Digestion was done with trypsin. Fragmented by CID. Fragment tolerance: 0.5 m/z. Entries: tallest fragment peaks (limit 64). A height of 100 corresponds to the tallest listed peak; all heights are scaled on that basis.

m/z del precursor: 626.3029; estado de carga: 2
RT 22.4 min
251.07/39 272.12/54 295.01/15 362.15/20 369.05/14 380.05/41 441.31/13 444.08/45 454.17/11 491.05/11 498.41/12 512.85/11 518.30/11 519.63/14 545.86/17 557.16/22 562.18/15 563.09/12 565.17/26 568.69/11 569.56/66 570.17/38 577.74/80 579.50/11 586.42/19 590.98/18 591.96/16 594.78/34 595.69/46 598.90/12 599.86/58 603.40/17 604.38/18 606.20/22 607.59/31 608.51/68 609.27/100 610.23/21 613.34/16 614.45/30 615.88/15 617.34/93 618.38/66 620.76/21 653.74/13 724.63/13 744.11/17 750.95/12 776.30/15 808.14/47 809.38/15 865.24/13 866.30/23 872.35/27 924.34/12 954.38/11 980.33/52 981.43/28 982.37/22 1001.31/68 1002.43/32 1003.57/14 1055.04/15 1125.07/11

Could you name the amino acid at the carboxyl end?
Arginine, symbol R.

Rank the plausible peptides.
{"IHEEDAIGPDR": "high"}

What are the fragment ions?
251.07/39[b2+] 272.12/54[?] 295.01/15[?] 362.15/20[b3-H2O+] 369.05/14[y3-H2O+] 380.05/41[b3+] 441.31/13[?] 444.08/45[y4+] 454.17/11[?] 491.05/11[b4-H2O+] 498.41/12[?] 512.85/11[?] 518.30/11[?] 519.63/14[?] 545.86/17[?] 557.16/22[y5+] 562.18/15[?] 563.09/12[?] 565.17/26[?] 568.69/11[?] 569.56/66[y10++] 570.17/38[?] 577.74/80[?] 579.50/11[?] 586.42/19[?] 590.98/18[?] 591.96/16[?] 594.78/34[?] 595.69/46[?] 598.90/12[?] 599.86/58[?] 603.40/17[?] 604.38/18[?] 606.20/22[b5-H2O+] 607.59/31[?] 608.51/68[?] 609.27/100[?] 610.23/21[?] 613.34/16[?] 614.45/30[?] 615.88/15[?] 617.34/93[precursor-H2O++] 618.38/66[?] 620.76/21[?] 653.74/13[?] 724.63/13[?] 744.11/17[?] 750.95/12[?] 776.30/15[?] 808.14/47[b7+] 809.38/15[?] 865.24/13[b8+] 866.30/23[?] 872.35/27[y8+] 924.34/12[?] 954.38/11[?] 980.33/52[?] 981.43/28[?] 982.37/22[?] 1001.31/68[y9+] 1002.43/32[y9+ isotope] 1003.57/14[?] 1055.04/15[?] 1125.07/11[?]

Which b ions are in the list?
b2, b3, b7 and b8.